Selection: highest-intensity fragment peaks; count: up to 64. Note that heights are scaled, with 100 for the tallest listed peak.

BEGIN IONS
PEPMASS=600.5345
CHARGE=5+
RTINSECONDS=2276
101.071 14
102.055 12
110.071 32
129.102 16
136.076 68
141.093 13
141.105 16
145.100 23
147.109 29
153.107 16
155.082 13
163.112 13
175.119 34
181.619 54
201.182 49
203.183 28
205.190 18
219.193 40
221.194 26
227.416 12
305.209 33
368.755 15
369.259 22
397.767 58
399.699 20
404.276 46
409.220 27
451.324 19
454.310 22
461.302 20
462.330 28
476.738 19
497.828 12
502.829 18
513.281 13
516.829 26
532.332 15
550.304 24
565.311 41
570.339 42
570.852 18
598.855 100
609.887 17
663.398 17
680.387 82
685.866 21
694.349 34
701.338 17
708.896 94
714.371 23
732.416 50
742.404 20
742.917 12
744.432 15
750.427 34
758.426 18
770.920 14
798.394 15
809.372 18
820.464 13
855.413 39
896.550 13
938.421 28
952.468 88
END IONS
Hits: no peptide assigned

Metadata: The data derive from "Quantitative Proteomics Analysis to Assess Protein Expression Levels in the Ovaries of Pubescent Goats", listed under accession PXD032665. Taxon: Capra hircus. The protease here was trypsin. Instrument for these spectra: Q Exactive HF.